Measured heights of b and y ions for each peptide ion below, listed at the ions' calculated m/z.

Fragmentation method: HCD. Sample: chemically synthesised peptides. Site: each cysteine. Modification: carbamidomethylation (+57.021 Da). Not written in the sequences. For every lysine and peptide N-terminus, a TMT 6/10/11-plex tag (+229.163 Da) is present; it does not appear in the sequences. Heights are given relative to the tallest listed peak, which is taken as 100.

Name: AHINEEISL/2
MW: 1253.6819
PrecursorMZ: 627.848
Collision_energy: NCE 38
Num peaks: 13
110.07 2 Imm-H
132.10 6 y1
219.13 19 y2
301.21 8 b1
333.20 70 b4++
397.72 100 b5++
438.27 59 b2
462.24 73 b6++
518.78 2 b7++
551.35 21 b3
665.39 7 b4
794.44 7 b5
923.48 14 b6

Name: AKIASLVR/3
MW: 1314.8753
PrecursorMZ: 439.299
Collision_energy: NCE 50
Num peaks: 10
175.12 100 y1
274.19 11 y2
301.21 24 b1
329.74 26 b2++
386.28 27 b3++
387.27 7 y3
421.80 25 b4++
465.31 8 b5++
474.30 3 y4
545.34 11 y5

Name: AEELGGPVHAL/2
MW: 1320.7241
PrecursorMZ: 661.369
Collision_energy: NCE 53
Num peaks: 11
132.10 3 y1
203.14 1 y2
301.21 33 b1
340.20 5 y3
430.25 57 b2
559.29 100 b3
560.30 14 b9++
672.38 21 b4
729.40 43 b5
786.42 44 b6
883.47 3 b7

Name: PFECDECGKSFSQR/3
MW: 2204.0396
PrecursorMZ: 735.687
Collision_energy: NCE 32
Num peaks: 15
175.12 21 y1
474.29 5 b2
599.81 26 y8++
603.33 16 b3
664.33 100 y9++
791.38 11 b9++
801.86 16 y11++
834.89 11 b10++
866.39 11 y12++
878.39 53 b5
908.43 11 b11++
939.92 11 y13++
951.94 11 b12++
1007.43 16 b6
1015.97 37 b13++

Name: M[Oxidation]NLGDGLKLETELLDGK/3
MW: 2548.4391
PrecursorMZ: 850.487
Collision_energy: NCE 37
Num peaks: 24
376.28 18 y1
377.21 7 b1
433.30 100 y2
548.32 21 y3
652.38 11 b8++
661.41 18 y4
773.44 7 b10++
774.49 14 y5
776.38 11 b5
802.49 7 y10++
887.54 61 y12++
888.48 11 b12++
903.53 11 y6
945.05 11 y13++
973.56 14 y14++
1001.57 7 b14++
1004.58 21 y7
1030.11 7 y15++
1059.08 11 b15++
1087.13 14 y16++
1087.59 11 b16++
1133.63 11 y8
1246.71 11 y9
1545.87 4 b10

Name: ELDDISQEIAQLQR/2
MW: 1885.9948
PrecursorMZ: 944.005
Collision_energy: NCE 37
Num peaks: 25
175.12 38 y1
303.18 8 y2
359.21 65 b1
416.26 10 y3
472.30 19 b2
544.32 8 y4
587.32 54 b3
615.36 16 y5
702.35 100 b4
728.44 22 y6
815.43 32 b5
857.48 8 y7
902.47 16 b6
985.54 6 y8
1030.53 13 b7
1072.57 22 y9
1159.57 32 b8
1185.66 38 y10
1272.65 10 b9
1300.69 27 y11
1343.69 8 b10
1415.71 11 y12
1471.75 3 b11
1528.80 13 y13
1712.89 6 b13

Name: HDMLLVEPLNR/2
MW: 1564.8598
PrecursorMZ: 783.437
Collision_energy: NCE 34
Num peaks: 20
175.12 38 y1
289.16 5 y2
367.23 33 b1
420.24 12 b5++
469.77 4 b6++
482.26 81 b2
499.30 100 y4
534.29 6 b7++
613.30 24 b3
628.34 16 y5
726.38 32 b4
727.41 23 y6
839.46 43 b5
840.49 28 y7
938.53 29 b6
953.58 14 y8
1067.58 51 b7
1084.62 44 y9
1199.65 37 y10
1391.76 7 b10